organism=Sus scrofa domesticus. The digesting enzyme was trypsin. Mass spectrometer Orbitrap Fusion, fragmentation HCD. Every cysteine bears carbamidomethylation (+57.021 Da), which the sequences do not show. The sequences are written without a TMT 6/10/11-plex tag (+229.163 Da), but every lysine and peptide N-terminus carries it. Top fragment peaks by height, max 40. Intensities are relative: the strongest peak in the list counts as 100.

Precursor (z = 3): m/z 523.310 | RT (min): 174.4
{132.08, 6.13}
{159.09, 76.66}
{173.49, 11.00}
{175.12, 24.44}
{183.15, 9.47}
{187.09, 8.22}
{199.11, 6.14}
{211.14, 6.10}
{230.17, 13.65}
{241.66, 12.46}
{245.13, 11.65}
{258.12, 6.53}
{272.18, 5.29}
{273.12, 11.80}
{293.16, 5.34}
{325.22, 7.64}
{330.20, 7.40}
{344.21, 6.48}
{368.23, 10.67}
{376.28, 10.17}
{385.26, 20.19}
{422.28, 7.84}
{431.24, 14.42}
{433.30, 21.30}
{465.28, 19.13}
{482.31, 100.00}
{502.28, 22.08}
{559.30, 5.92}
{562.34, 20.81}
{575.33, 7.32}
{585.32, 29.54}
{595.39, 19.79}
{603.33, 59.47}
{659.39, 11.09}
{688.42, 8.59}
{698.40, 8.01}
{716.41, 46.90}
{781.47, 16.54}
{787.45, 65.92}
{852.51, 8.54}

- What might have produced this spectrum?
  NSATLAWLPPLR
Reliability: 99%

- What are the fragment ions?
  y4+	482.31
immonium W	159.09
b6+	787.45
b4+	603.33
b5+	716.41
b4-H2O+	585.32
y1+	175.12
b3+	502.28
y3+	385.26
y5+	595.39
y4-NH3+	465.28
y6+	781.47
b2+	431.24
cleaved tag	230.17
y4++	241.66
y3-NH3+	368.23
int. LP-CO	183.15
a5+	688.42
y7+	852.51
b5-H2O+	698.40
a4+	575.33
int. AW	258.12
b1+	344.21
int. LP	211.14

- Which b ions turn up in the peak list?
  b1, b2, b3, b4, b5 and b6.

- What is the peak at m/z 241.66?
  The identity of the m/z 241.66 peak is y4++: the last 4 residues (PPLR), charge 2+.